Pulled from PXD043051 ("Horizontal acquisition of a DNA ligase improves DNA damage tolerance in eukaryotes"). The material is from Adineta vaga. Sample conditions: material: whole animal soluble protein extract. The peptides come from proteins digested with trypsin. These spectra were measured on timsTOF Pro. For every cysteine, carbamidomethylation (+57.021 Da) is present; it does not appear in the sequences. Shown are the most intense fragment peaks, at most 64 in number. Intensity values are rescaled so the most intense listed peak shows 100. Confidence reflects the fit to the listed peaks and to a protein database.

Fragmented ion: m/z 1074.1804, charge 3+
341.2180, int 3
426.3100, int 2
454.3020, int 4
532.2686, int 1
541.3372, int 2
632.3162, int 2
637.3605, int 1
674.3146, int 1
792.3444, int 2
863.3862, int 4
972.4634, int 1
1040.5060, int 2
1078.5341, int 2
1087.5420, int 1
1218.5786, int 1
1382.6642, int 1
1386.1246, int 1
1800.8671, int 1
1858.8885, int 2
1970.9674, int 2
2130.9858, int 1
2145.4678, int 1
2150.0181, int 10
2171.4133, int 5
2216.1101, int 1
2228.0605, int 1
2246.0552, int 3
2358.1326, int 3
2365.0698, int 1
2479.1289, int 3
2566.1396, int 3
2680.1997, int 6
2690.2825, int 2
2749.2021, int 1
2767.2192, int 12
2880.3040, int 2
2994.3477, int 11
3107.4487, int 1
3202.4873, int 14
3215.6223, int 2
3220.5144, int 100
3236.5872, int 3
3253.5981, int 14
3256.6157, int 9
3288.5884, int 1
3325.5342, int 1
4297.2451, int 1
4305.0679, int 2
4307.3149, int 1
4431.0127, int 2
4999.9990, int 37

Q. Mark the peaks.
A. 341.22: b3 | 426.31: a4 | 454.30: b4 | 541.34: b5 | 632.32: y5 | 637.36: b6-18 | 792.34: y6 | 863.39: y7 | 972.46: b9 | 1218.58: y10 | 1800.87: y15 | 1970.97: y17 | 2130.99: b19 | 2358.13: b21 | 2479.13: y21 | 2566.14: y22 | 2680.20: y23 | 2690.28: b24 | 2749.20: y24-18 | 2767.22: y24 | 2880.30: y25 | 2994.35: y26 | 3107.45: y27 | 3220.51: p

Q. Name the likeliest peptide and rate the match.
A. {"LLNISNSDDYDLGGHFLQQNLACTPVCR": "99%"}